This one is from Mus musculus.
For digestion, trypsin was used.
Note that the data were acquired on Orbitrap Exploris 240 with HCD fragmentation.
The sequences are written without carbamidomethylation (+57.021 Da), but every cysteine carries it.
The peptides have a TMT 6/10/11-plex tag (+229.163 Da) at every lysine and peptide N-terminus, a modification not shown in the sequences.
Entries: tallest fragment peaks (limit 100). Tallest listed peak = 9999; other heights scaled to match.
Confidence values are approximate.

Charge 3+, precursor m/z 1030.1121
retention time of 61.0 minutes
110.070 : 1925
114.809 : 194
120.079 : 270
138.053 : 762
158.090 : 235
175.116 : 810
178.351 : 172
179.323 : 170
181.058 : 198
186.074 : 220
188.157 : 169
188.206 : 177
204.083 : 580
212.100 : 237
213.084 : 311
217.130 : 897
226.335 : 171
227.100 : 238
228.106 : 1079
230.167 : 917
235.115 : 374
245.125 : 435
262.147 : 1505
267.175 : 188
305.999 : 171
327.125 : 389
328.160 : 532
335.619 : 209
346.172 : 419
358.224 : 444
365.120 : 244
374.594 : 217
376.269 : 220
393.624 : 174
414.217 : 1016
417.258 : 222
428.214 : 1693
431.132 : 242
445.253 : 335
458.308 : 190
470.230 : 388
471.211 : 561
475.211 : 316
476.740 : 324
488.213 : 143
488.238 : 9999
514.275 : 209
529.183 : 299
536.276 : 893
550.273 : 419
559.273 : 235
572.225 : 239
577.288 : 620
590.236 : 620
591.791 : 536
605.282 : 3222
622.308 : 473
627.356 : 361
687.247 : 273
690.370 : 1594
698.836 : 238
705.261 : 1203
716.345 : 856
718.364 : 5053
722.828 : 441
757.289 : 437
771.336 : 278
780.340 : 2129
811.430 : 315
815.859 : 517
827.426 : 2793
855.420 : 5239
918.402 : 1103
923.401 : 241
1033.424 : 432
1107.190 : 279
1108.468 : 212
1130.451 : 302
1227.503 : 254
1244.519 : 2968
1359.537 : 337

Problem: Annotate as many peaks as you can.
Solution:
175.116	y1
262.147	y2
488.238	y4
716.345	y6
918.402	y8
1033.424	y9
1244.519	y11
1359.537	y12
358.224	b1
445.253	b2
605.282	b3
718.364	b4
855.420	b5
428.214	b5 2+
476.740	b6 2+
550.273	b7 2+
722.828	b10 2+
780.340	b11 2+
815.859	b12 2+
158.090	y1-NH3
470.230	y4-H2O
471.211	y4-NH3
1130.451	y10-NH3
1227.503	y11-NH3
591.791	b8-H2O 2+
771.336	b11-H2O 2+
417.258	a2
577.288	a3
690.370	a4
827.426	a5
212.100	int PN
213.084	int DP
217.130	int PF-CO
227.100	int PE
235.115	int HP
245.125	int PF
327.125	int DPN
328.160	int PFT-H2O
346.172	int PFT
431.132	int EDDA
475.211	int PFTE
529.183	int PNDSD
590.236	int PFTED
705.261	int PFTEDD
110.070	imm. H
120.079	imm. F
230.167	tag ion

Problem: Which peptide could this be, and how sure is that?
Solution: QSCLHPFTEDDAVDPNDSDIDPESR
Estimated probability: 0.99